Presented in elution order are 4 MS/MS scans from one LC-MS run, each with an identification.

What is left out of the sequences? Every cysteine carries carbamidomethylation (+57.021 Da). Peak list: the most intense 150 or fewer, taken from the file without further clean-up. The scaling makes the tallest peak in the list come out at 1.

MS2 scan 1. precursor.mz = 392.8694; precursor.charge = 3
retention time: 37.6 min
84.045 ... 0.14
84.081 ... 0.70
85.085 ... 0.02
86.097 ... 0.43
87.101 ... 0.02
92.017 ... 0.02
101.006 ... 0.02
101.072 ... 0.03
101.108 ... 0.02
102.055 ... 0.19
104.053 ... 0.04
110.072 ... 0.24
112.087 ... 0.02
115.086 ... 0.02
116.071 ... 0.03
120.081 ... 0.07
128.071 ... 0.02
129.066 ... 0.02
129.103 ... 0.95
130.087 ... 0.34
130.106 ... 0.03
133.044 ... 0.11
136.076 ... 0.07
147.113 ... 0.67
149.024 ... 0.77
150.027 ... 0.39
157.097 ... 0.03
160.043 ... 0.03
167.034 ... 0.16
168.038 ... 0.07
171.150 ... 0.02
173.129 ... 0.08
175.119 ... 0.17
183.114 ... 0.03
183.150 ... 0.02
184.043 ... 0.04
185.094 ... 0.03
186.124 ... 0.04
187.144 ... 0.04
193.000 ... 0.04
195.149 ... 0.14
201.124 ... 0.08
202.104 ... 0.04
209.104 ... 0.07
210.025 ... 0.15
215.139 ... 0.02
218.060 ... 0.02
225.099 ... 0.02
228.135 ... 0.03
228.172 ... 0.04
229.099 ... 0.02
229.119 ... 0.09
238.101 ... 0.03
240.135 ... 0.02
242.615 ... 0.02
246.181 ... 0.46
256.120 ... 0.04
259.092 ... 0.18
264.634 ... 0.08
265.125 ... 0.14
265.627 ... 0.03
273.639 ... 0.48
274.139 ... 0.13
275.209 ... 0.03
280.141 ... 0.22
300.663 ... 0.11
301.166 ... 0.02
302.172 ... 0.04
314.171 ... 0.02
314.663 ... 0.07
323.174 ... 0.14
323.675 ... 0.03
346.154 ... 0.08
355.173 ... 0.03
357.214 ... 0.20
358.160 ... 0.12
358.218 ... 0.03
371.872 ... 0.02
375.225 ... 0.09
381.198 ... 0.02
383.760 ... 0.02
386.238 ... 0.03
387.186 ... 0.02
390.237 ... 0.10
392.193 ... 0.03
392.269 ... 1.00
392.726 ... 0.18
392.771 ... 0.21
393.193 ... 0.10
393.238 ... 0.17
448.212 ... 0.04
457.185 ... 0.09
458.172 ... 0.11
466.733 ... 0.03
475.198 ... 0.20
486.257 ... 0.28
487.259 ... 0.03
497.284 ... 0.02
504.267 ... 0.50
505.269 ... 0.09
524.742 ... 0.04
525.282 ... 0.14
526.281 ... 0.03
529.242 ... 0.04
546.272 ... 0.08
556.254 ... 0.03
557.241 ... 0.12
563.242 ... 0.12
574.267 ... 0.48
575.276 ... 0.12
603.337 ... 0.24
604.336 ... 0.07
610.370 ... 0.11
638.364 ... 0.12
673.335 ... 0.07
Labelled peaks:
- 147.11: y1
- 246.18: y2
- 375.23: y3
- 504.27: y4
- 603.34: y5
- 302.17: y5^2
- 218.06: b2
- 346.15: b3
- 475.20: b4
- 238.10: b4^2
- 574.27: b5
- 673.34: b6
- 129.10: y1-H2O
- 130.09: y1-NH3
- 228.17: y2-H2O
- 357.21: y3-H2O
- 486.26: y4-H2O
- 457.19: b4-H2O
- 458.17: b4-NH3
- 229.10: b4-H2O^2
- 556.25: b5-H2O
- 557.24: b5-NH3
- 133.04: a1
- 546.27: a5
- 358.16: internal-VEE
- 84.05: immonium E-H2O
- 84.08: immonium K-NH3
- 101.11: immonium K
- 102.06: immonium E
- 85.09: immonium K-NH3+i
- 130.11: y1-H2O+i
- 358.22: y3-H2O+i
- 487.26: y4-H2O+i
- 505.27: y4+i
- 604.34: y5+i
Putative peptide: CGKEVVEEVK
Confidence in the match: 99%
PTMs: only the fixed ones
Precursor mass error: +0.6 ppm
Intensity explained: 45%
Taxon: Drosophila melanogaster
Observed mass: 1175.586 Da
Order not shown by the fragments: C1-G2

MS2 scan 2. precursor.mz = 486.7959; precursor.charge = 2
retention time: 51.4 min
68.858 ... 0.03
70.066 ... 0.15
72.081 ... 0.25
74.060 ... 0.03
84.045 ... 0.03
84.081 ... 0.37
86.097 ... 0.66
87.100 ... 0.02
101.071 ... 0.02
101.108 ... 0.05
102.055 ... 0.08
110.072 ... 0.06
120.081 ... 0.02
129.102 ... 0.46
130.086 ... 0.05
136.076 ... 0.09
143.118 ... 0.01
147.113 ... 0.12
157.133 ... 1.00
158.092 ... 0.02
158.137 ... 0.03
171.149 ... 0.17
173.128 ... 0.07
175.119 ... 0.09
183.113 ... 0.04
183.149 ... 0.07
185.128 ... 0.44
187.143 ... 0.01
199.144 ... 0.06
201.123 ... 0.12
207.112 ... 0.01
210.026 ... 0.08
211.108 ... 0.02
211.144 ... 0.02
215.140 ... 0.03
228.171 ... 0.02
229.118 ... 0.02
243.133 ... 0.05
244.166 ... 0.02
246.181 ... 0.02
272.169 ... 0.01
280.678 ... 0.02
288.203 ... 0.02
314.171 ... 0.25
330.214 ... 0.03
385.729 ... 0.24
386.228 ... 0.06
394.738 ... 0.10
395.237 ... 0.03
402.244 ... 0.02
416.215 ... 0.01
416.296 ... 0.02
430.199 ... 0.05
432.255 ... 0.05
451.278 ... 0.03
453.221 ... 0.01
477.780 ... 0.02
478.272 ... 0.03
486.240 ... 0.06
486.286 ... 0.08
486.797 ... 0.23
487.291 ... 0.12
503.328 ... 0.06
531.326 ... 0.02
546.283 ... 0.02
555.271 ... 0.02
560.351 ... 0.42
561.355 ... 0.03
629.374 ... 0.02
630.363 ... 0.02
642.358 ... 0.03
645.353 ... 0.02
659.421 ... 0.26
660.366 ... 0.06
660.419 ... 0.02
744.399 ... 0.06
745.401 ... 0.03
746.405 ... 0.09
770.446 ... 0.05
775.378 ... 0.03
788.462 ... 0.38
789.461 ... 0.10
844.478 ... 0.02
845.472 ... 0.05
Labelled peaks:
- 147.11: y1
- 416.30: y3
- 503.33: y4
- 560.35: y5
- 280.68: y5^2
- 659.42: y6
- 330.21: y6^2
- 788.46: y7
- 394.74: y7^2
- 451.28: y8^2
- 185.13: b2
- 314.17: b3
- 129.10: y1-H2O
- 130.09: y1-NH3
- 272.17: y5-NH3^2
- 770.45: y7-H2O
- 385.73: y7-H2O^2
- 157.13: a2
- 486.80: p^2
- 173.13: internal-SL-CO
- 183.11: internal-SL-H2O
- 201.12: internal-SL
- 211.11: internal-EV-H2O
- 215.14: internal-IE-CO
- 229.12: internal-EV
- 243.13: internal-IE
- 72.08: immonium V
- 84.05: immonium E-H2O
- 84.08: immonium K-NH3
- 86.10: immonium L/I
- 101.11: immonium K
- 102.06: immonium E
- 87.10: immonium L/I+i
- 158.14: a2+i
- 386.23: y7-H2O^2+i
- 395.24: y7^2+i
- 561.36: y5+i
- 660.42: y6+i
- 789.46: y7+i
Putative peptide: AIEVGSLRK
Confidence in the match: 99%
PTMs: none
Precursor mass error: +0.9 ppm
Intensity explained: 76%
Observed mass: 971.577 Da
Order not shown by the fragments: L7-R8

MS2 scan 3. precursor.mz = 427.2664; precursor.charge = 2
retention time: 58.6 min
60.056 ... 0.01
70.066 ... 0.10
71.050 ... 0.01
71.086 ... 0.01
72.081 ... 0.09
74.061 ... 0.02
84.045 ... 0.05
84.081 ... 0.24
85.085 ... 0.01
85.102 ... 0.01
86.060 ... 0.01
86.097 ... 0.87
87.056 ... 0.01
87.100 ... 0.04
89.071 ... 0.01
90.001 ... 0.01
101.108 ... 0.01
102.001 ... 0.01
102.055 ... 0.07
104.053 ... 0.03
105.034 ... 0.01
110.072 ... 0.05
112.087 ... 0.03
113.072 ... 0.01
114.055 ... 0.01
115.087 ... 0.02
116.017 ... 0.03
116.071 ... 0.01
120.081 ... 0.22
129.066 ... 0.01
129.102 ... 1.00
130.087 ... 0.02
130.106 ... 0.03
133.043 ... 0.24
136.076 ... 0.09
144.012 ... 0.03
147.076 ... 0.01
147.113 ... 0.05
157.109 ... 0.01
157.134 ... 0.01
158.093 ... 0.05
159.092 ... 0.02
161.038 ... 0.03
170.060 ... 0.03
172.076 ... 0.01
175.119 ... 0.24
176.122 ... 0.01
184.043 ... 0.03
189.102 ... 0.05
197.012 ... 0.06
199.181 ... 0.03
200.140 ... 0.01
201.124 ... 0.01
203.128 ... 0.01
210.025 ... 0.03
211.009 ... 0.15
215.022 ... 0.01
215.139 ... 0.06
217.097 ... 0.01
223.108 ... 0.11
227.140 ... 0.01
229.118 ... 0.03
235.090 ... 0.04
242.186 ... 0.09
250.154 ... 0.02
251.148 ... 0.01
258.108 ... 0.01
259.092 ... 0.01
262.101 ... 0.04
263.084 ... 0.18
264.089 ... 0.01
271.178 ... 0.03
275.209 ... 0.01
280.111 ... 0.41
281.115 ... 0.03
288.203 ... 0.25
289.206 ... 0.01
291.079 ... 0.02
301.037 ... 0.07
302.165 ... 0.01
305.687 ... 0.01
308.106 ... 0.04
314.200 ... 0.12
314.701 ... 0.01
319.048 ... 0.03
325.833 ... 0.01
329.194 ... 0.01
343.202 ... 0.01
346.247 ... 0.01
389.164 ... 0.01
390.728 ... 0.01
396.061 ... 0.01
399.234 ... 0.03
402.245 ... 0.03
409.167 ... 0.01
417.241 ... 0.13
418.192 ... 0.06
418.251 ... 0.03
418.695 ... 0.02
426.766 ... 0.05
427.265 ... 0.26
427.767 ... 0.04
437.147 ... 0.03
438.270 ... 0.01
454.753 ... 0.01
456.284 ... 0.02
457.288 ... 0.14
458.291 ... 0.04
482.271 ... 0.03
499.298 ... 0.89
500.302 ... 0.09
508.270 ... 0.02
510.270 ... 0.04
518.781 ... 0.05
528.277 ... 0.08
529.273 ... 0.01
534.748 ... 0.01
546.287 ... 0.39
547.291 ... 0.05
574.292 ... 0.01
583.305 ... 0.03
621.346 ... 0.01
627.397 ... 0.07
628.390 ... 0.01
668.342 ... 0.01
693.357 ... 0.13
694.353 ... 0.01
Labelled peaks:
- 175.12: y1
- 402.25: y4
- 499.30: y5
- 250.15: y5^2
- 627.40: y6
- 314.20: y6^2
- 114.06: b1
- 227.14: b2
- 157.11: y1-H2O
- 158.09: y1-NH3
- 482.27: y5-NH3
- 305.69: y6-NH3^2
- 86.06: a1
- 427.27: p^2
- 70.07: immonium P
- 84.08: immonium K-NH3
- 86.10: immonium L/I
- 101.11: immonium K
- 112.09: immonium R-NH3
- 85.09: immonium K-NH3+i
- 87.10: immonium L/I+i
- 176.12: y1+i
- 314.70: y6^2+i
- 427.77: p^2+i
- 500.30: y5+i
Putative peptide: [+42.0106]-AIKPGLGR
Confidence in the match: 85%
PTMs: acetylation on the N-terminus
Precursor mass error: +0.1 ppm
Intensity explained: 36%
Taxon: Drosophila melanogaster
Observed mass: 852.518 Da
Order not shown by the fragments: G5-G7

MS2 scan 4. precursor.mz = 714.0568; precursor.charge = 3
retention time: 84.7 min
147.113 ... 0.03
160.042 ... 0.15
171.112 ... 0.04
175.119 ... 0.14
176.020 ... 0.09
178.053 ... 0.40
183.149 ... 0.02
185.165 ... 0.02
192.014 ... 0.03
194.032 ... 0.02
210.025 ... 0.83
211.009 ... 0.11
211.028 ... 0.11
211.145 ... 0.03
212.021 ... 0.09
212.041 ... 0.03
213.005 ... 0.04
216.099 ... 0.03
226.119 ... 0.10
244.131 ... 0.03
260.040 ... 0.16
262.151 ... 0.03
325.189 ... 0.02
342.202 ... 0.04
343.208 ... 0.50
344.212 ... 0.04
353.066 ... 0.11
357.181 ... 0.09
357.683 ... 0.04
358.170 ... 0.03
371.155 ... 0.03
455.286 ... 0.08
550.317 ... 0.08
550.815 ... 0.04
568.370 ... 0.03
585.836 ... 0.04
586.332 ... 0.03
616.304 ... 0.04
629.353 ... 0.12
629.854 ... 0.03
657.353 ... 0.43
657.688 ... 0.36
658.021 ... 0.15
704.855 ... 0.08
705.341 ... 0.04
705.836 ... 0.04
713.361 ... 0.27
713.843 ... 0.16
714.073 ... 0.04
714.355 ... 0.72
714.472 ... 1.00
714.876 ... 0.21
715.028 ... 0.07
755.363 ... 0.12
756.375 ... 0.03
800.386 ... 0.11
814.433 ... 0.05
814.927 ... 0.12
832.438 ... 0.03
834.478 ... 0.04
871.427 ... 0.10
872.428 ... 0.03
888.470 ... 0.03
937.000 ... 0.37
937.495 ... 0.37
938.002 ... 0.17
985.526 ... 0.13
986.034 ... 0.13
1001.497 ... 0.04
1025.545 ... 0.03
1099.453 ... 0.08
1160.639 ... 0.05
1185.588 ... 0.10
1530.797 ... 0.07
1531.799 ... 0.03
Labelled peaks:
- 175.12: y1
- 343.21: y3
- 616.30: y6
- 357.18: y7^2
- 800.39: y8
- 871.43: y9
- 888.47: y17^2
- 937.00: y18^2
- 985.53: y19^2
- 657.35: y19^3
- 171.11: b2
- 371.16: internal-PSAD
- 344.21: y3+i
- 357.68: y7^2+i
- 657.69: y19^3+i
- 658.02: y19^3+2i
- 872.43: y9+i
- 937.50: y18^2+i
- 938.00: y18^2+2i
- 986.03: y19^2+i
Putative peptide: AVPPIARPLPQEASPSADPAR
Confidence in the match: 90%
PTMs: none
Precursor mass error: +2.3 ppm
Intensity explained: 34%
Taxon: Drosophila melanogaster
Observed mass: 2139.149 Da
Order not shown by the fragments: A1-V2, I5-E12, S16-D18, P19-A20

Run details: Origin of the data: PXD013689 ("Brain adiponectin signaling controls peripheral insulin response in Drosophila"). Taxon: Drosophila melanogaster. Sample details: material: whole larvae lysate; extract: anti-Myc immunoprecipitation. Proteins were cut into peptides with trypsin. The instrument in this experiment was Q Exactive.